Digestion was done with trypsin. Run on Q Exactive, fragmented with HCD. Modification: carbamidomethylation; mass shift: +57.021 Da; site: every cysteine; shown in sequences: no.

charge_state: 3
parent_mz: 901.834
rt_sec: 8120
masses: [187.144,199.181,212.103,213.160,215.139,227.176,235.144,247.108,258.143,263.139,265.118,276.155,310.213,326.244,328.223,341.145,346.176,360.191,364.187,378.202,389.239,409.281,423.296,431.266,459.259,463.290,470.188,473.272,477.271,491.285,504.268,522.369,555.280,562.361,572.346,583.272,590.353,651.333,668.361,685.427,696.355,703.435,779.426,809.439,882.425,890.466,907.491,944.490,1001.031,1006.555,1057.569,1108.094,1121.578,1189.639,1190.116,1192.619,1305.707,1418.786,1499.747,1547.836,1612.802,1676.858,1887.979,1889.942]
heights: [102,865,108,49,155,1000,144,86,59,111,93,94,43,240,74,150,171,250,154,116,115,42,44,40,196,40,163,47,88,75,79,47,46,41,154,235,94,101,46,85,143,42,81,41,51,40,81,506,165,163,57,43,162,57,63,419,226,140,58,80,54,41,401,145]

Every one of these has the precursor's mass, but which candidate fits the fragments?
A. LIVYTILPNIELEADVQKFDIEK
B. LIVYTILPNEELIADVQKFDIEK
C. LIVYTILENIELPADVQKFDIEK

Answer: B
Tally of matched b and y ions: 20 for A, 23 for B and 19 for C.

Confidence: 99%
Matched peaks: {"internal-TI-CO": 187.144, "a2": 199.181, "internal-PN": 212.103, "internal-IV": 213.160, "internal-TI": 215.139, "b2": 227.176, "internal-VY-CO": 235.144, "internal-YT-H2O": 247.108, "y2-H2O": 258.143, "internal-VY": 263.139, "internal-YT": 265.118, "y2": 276.155, "internal-TIL-H2O": 310.213, "b3": 326.244, "internal-TIL": 328.223, "internal-PNE": 341.145, "internal-VYT-H2O": 346.176, "internal-YTI-H2O": 360.191, "internal-VYT": 364.187, "internal-YTI": 378.202, "y3": 389.239, "internal-PNEE": 470.188, "internal-IVYT": 477.271, "internal-YTIL": 491.285, "y4": 504.268, "a5": 562.361, "b5-H2O": 572.346, "internal-PNEEL": 583.272, "b5": 590.353, "y5": 651.333, "b6-H2O": 685.427, "internal-PNEELI": 696.355, "b6": 703.435, "y6": 779.426, "y7-NH3": 890.466, "y7": 907.491, "y16^2": 944.490, "y17^2": 1001.031, "y8": 1006.555, "y18^2": 1057.569, "y19^2": 1108.094, "y9": 1121.578, "y20^2": 1189.639, "y10": 1192.619, "y11": 1305.707, "y12": 1418.786, "y13": 1547.836, "y14": 1676.858, "y16": 1887.979}